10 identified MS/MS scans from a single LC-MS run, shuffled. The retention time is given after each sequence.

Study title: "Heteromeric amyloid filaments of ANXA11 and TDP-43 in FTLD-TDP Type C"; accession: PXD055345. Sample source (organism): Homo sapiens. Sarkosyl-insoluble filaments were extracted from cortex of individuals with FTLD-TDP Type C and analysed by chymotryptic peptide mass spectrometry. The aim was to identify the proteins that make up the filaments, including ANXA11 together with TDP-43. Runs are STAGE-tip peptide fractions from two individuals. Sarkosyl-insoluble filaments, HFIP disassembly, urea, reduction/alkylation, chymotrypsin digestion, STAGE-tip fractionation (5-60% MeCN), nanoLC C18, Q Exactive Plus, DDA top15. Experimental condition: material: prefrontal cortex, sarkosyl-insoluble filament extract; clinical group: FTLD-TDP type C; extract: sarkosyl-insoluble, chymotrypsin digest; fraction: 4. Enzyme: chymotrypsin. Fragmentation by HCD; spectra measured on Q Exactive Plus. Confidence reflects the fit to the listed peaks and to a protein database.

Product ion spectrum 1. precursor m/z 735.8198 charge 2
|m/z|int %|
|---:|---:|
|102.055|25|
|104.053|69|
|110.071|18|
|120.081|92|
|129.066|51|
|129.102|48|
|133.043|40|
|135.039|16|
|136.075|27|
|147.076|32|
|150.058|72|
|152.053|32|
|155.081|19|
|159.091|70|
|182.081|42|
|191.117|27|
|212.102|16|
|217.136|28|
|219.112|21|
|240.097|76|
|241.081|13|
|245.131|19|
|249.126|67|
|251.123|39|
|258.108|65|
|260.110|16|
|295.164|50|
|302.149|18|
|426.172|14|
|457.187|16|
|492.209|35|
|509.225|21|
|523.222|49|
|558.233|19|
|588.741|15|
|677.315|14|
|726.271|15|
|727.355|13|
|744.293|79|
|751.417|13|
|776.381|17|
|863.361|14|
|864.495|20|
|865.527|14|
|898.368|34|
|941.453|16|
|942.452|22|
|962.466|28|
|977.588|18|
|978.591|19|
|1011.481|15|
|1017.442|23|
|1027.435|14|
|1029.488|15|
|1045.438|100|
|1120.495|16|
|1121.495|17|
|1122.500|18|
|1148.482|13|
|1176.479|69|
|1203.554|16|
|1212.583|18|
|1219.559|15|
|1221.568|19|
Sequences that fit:
1) SMTHTGEPGFMLY (confidence 0.99)
Explained peaks:
  182.081 y1
  295.164 y2
  457.187 b4
  558.233 b5
  744.293 b7
  898.368 b9
  1045.438 b10
  523.222 b10^2
  1176.479 b11
  588.741 b11^2
  1027.435 b10-H2O
  1017.442 a10
  1148.482 a11
  302.149 int PGF
  102.055 imm. E
  104.053 imm. M
  110.071 imm. H
  120.081 imm. F
  136.075 imm. Y
tR = 88.6 min

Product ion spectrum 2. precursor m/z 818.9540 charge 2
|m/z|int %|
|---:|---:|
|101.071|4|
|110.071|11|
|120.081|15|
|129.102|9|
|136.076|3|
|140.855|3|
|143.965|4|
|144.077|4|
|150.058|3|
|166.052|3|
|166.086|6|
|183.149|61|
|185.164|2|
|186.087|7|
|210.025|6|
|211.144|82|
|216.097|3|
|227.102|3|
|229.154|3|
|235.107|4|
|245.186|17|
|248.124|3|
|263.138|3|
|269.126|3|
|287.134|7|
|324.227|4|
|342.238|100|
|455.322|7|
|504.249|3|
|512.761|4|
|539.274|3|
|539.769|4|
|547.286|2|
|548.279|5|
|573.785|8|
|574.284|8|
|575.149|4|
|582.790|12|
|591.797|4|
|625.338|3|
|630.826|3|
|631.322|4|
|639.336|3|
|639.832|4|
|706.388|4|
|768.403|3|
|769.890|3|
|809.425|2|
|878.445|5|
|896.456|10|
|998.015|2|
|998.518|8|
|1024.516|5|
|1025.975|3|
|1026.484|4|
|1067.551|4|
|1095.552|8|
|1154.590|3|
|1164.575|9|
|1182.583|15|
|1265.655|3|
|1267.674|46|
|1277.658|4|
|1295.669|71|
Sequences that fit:
1) ANTPDRLQQASLPLL (confidence 0.99)
Explained peaks:
  245.186 y2
  342.238 y3
  455.322 y4
  186.087 b2
  287.134 b3
  768.403 b7
  896.456 b8
  1024.516 b9
  512.761 b9^2
  1095.552 b10
  548.279 b10^2
  1182.583 b11
  591.797 b11^2
  1295.669 b12
  324.227 y3-H2O
  269.126 b3-H2O
  878.445 b8-H2O
  504.249 b9-NH3^2
  539.274 b10-H2O^2
  539.769 b10-NH3^2
  1164.575 b11-H2O
  582.790 b11-H2O^2
  1277.658 b12-H2O
  639.336 b12-H2O^2
  1067.551 a10
  1154.590 a11
  1267.674 a12
  183.149 int LP-CO
  211.144 int LP
  216.097 int NT
  101.071 imm. Q
  639.832 b12-H2O^2 iso1
tR = 92.8 min

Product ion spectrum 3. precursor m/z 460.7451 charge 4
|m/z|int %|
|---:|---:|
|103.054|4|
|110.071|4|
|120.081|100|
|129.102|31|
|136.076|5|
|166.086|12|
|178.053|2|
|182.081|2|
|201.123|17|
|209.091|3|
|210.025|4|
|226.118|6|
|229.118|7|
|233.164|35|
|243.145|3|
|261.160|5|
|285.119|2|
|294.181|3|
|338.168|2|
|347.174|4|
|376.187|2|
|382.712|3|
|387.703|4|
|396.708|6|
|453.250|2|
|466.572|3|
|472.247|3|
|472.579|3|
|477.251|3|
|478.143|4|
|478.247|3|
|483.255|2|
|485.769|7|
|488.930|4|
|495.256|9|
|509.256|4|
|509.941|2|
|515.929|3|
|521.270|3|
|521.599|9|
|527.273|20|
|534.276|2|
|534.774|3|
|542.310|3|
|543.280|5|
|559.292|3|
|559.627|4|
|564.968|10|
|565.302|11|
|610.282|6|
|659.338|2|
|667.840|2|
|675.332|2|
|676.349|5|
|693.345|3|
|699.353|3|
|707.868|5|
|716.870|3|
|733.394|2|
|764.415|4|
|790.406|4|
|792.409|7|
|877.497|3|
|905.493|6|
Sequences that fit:
1) FIDLNKKENKN[+0.9840]SNKF (confidence 0.95)
Explained peaks:
  166.086 y1
  294.181 y2
  495.256 y4
  610.282 y5
  676.349 y11^2
  488.930 y12^3
  790.406 y13^2
  527.273 y13^3
  564.968 y14^3
  261.160 b2
  376.187 b3
  716.870 b12^2
  478.247 b12^3
  667.840 y11-NH3^2
  485.769 b8-H2O^2
  543.280 b9-NH3^2
  707.868 b12-H2O^2
  233.164 a2
  201.123 int ID-CO
  229.118 int ID
  243.145 int NK
  120.081 imm. F
  565.302 y14^3 iso1
tR = 39.6 min

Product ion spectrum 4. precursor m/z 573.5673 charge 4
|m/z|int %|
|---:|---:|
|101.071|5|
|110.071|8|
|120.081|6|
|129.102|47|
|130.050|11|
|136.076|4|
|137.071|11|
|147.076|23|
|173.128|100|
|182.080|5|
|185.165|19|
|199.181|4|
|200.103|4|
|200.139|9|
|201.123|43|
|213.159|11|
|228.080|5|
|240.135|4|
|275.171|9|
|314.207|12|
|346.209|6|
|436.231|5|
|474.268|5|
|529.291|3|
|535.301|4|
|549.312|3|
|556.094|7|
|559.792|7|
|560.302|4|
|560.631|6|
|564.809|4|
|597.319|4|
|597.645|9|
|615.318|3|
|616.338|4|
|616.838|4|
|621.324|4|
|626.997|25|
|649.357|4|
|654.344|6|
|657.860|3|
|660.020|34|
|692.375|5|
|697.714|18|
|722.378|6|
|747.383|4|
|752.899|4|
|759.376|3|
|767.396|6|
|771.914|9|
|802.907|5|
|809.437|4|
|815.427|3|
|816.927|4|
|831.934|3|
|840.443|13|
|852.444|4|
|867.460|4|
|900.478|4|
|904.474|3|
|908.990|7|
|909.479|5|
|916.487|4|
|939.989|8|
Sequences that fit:
1) SLIVAQHVEKEGGKNNIQAKQ (confidence 0.99)
Explained peaks:
  147.076 y1
  275.171 y2
  346.209 y3
  474.268 y4
  529.291 y10^2
  657.860 y12^2
  722.378 y13^2
  771.914 y14^2
  840.443 y15^2
  560.631 y15^3
  904.474 y16^2
  939.989 y17^2
  626.997 y17^3
  660.020 y18^3
  697.714 y19^3
  201.123 b2
  314.207 b3
  649.357 b18^3
  130.050 y1-NH3
  831.934 y15-NH3^2
  173.128 a2
  185.165 int IV-CO
  200.103 int AQ
  200.139 int AK
  213.159 int IV
  436.231 int VAQH
  101.071 imm. Q
  110.071 imm. H
tR = 32.0 min

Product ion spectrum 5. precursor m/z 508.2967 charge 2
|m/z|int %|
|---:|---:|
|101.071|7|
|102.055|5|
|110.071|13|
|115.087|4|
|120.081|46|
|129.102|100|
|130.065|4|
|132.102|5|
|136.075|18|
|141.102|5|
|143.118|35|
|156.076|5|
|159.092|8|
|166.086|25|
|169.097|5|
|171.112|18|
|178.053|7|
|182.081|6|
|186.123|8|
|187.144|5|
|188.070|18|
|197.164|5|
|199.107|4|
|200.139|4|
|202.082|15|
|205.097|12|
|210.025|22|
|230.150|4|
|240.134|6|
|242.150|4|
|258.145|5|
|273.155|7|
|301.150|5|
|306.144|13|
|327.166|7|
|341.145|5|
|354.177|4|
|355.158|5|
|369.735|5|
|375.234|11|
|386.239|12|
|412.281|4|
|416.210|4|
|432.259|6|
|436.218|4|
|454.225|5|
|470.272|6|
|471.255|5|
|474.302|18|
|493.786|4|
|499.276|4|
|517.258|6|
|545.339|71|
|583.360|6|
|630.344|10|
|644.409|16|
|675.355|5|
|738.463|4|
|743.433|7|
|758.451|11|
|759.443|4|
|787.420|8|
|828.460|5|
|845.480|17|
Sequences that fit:
1) GLSNVAVSRL (confidence 0.99)
Explained peaks:
  132.102 y1
  375.234 y3
  474.302 y4
  545.339 y5
  644.409 y6
  758.451 y7
  845.480 y8
  171.112 b2
  258.145 b3
  471.255 b5
  828.460 y8-NH3
  240.134 b3-H2O
  354.177 b4-H2O
  355.158 b4-NH3
  454.225 b5-NH3
  143.118 a2
  230.150 a3
  301.150 int SNV
tR = 63.6 min

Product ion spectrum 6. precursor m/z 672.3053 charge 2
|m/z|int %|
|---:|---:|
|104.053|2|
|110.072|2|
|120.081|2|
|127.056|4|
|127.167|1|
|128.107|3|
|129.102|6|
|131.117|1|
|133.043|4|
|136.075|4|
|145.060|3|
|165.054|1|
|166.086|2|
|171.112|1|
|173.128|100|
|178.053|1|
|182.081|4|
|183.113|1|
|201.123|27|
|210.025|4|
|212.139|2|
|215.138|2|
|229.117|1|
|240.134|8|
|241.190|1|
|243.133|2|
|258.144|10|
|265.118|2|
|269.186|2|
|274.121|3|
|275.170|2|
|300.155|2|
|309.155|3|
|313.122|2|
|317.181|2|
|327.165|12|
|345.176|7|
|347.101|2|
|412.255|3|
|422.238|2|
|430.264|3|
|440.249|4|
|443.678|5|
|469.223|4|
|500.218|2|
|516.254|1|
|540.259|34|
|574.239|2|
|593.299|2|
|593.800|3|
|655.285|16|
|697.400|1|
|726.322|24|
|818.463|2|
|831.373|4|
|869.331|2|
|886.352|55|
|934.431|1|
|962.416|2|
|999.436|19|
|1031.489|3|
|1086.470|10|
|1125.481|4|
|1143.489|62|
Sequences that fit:
1) SIGSLC[+57.0215]ADARMY (confidence 0.99)
Explained peaks:
  182.081 y1
  313.122 y2
  469.223 y3
  540.259 y4
  655.285 y5
  726.322 y6
  886.352 y7
  443.678 y7^2
  999.436 y8
  500.218 y8^2
  1086.470 y9
  1143.489 y10
  201.123 b2
  258.144 b3
  345.176 b4
  1031.489 b10
  516.254 b10^2
  869.331 y7-NH3
  1125.481 y10-H2O
  183.113 b2-H2O
  240.134 b3-H2O
  327.165 b4-H2O
  440.249 b5-H2O
  173.128 a2
  317.181 a4
  145.060 int GS
  171.112 int IG
  274.121 int LC[+57.0215]
  347.101 int C[+57.0215]AD
  104.053 imm. M
  133.043 imm. C(cam)
  136.075 imm. Y
tR = 71.5 min

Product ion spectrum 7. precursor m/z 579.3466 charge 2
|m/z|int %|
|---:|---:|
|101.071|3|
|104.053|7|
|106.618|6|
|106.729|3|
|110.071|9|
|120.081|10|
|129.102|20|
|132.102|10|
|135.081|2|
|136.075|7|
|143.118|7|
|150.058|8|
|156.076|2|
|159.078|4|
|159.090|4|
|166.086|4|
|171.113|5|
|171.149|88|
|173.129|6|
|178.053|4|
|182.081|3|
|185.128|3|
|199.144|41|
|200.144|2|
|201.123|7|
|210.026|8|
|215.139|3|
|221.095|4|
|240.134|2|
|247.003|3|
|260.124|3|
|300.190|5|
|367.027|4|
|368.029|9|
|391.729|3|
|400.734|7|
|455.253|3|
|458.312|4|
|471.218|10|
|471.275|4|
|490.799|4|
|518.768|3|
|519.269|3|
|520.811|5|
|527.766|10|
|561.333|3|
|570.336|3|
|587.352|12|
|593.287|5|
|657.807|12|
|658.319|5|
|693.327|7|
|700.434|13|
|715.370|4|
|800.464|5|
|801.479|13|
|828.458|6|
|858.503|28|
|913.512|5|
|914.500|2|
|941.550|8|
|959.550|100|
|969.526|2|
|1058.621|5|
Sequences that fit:
1) VVTGTLERGIL (confidence 0.99)
Explained peaks:
  132.102 y1
  458.312 y4
  587.352 y5
  700.434 y6
  801.479 y7
  858.503 y8
  959.550 y9
  1058.621 y10
  199.144 b2
  300.190 b3
  913.512 b9
  941.550 y9-H2O
  471.275 y9-H2O^2
  520.811 y10-H2O^2
  171.149 a2
  570.336 prec-H2O^2
  143.118 int GI-CO
  159.078 int TG
  171.113 int GI
  173.129 int VT-CO
  201.123 int VT
  215.139 int TL
  260.124 int TGT
tR = 76.3 min

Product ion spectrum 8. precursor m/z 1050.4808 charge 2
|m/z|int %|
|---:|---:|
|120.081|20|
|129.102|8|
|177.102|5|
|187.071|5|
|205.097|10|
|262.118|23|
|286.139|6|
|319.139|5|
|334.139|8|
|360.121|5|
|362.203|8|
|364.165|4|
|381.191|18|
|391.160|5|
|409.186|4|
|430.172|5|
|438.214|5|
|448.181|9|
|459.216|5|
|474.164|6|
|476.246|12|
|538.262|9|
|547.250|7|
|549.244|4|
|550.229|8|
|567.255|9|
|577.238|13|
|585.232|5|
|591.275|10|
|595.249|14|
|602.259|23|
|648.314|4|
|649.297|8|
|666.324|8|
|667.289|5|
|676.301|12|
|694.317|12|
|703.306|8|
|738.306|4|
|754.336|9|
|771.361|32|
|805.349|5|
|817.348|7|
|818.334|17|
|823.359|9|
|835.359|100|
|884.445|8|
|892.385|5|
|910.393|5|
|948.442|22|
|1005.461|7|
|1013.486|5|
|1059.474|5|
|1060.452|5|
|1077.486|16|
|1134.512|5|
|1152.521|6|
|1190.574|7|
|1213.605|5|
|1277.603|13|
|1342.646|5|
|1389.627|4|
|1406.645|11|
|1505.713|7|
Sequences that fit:
1) FGGFGEVESIELPM[+15.9949]DNKTN (confidence 0.98)
Explained peaks:
  362.203 y3
  476.246 y4
  591.275 y5
  738.306 y6
  835.359 y7
  948.442 y8
  1077.486 y9
  1190.574 y10
  1277.603 y11
  1406.645 y12
  1505.713 y13
  205.097 b2
  262.118 b3
  409.186 b4
  595.249 b6
  694.317 b7
  823.359 b8
  910.393 b9
  1152.521 b11
  459.216 y4-NH3
  771.361 y7-CH4SO
  817.348 y7-H2O
  818.334 y7-NH3
  884.445 y8-CH4SO
  1013.486 y9-CH4SO
  1059.474 y9-H2O
  1060.452 y9-NH3
  1213.605 y11-CH4SO
  1342.646 y12-CH4SO
  1389.627 y12-NH3
  577.238 b6-H2O
  676.301 b7-H2O
  805.349 b8-H2O
  892.385 b9-H2O
  1005.461 b10-H2O
  1134.512 b11-H2O
  177.102 a2
  381.191 a4
  567.255 a6
  666.324 a7
  187.071 int GE
  286.139 int GEV
  319.139 int GGFG
  334.139 int FGE
  360.121 int PM[+15.9949]D
  391.160 int GFGE
  474.164 int PM[+15.9949]DN
  602.259 int PM[+15.9949]DNK
  703.306 int PM[+15.9949]DNKT
  120.081 imm. F
tR = 92.4 min

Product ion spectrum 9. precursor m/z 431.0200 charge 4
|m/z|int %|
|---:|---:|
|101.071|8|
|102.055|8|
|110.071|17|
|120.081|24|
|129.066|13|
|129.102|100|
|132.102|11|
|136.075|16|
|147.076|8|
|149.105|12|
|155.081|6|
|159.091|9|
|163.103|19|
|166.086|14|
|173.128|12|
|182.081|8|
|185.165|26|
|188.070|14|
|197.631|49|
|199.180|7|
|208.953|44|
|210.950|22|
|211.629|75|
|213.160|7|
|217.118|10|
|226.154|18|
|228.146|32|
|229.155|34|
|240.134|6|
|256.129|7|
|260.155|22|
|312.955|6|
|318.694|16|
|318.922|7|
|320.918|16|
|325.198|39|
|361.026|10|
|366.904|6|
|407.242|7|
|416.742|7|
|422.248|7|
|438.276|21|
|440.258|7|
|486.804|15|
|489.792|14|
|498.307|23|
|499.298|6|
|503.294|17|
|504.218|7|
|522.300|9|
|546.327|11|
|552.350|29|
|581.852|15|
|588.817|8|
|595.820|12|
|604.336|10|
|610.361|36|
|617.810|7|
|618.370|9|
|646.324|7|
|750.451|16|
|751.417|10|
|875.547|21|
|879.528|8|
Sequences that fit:
1) RAPPPVPKKPAKGPAPL (confidence 0.99)
Explained peaks:
  132.102 y1
  229.155 y2
  750.451 y8
  552.350 y11^2
  228.146 b2
  325.198 b3
  163.103 b3^2
  422.248 b4
  211.629 b4^2
  260.155 b5^2
  618.370 b6
  498.307 b15^3
  522.300 int PAKGPA
tR = 31.3 min

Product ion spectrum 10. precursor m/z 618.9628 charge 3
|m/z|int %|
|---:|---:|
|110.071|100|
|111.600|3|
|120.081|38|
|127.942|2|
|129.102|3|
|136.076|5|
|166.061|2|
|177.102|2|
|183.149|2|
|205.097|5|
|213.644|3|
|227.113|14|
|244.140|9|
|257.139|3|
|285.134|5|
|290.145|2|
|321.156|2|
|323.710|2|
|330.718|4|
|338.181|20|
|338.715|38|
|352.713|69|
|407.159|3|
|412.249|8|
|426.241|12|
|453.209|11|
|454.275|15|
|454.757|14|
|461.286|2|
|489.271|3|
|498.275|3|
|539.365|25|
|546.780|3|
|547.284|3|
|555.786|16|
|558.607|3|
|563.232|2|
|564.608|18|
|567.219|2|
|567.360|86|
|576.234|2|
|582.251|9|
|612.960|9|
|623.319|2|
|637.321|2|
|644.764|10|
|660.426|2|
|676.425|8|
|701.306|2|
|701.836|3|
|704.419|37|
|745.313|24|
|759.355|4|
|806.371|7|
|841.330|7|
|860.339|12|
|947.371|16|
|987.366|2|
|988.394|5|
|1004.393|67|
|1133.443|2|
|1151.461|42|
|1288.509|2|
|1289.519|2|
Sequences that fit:
1) SRPIIHFGSDYEDRY (confidence 0.99)
Explained peaks:
  338.181 y2
  453.209 y3
  582.251 y4
  745.313 y5
  860.339 y6
  947.371 y7
  1004.393 y8
  1151.461 y9
  576.234 y9^2
  1288.509 y10
  644.764 y10^2
  701.306 y11^2
  806.371 y13^2
  244.140 b2
  454.275 b4
  567.360 b5
  704.419 b6
  352.713 b6^2
  454.757 b8^2
  498.275 b9^2
  555.786 b10^2
  637.321 b11^2
  701.836 b12^2
  759.355 b13^2
  321.156 y2-NH3
  987.366 y8-NH3
  1133.443 y9-H2O
  227.113 b2-NH3
  489.271 b9-H2O^2
  546.780 b10-H2O^2
  539.365 a5
  676.425 a6
  612.960 prec-H2O^3
  177.102 int FG-CO
  205.097 int FG
  257.139 int HF-CO
  285.134 int HF
  461.286 int PIIH
  110.071 imm. H
  120.081 imm. F
  136.076 imm. Y
  547.284 b10-H2O^2 iso1
  1289.519 y10 iso1
tR = 62.3 min